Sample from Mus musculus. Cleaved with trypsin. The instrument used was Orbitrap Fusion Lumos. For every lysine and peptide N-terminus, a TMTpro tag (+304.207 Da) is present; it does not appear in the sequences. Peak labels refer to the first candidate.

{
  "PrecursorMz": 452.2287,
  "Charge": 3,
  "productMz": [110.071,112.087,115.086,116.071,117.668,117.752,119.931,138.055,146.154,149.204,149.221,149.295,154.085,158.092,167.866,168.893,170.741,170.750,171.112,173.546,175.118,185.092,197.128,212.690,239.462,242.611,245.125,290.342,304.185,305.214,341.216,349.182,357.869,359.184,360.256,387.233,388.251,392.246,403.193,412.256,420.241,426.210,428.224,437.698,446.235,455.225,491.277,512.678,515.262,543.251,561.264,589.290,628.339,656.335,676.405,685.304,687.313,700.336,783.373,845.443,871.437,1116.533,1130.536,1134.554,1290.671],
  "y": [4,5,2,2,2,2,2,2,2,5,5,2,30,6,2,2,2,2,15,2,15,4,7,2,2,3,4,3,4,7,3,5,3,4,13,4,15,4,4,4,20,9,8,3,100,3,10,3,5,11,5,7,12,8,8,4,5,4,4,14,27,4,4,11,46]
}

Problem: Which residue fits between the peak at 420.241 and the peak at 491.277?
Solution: Gap of 71.036 observed, consistent with residue mass 71.037 for alanine (A).

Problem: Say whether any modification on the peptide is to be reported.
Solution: Reportable modification: yes; deamidation on N1 and oxidation on M3.

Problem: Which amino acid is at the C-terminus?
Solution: Arginine, symbol R.

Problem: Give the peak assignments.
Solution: {"112.087": "Imm-R-17", "158.092": "y1-17", "175.118": "y1", "245.125": "y2-17", "305.214": "intact tag", "349.182": "y3", "359.184": "y6^2", "392.246": "a1", "420.241": "b1", "428.224": "y4-18", "446.235": "y4", "455.225": "b5^2", "491.277": "b2", "543.251": "y5-18", "561.264": "y5", "700.336": "y6-17", "845.443": "b5-64", "871.437": "y8-64"}

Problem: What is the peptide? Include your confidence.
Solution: N[Deamidated]AM[Oxidation]RDPSSR [confident, 99%]

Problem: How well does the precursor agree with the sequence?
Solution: The mass error is +0.8 ppm, as the calculated m/z is 452.2283.

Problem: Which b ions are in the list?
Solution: b1, b2 and b5.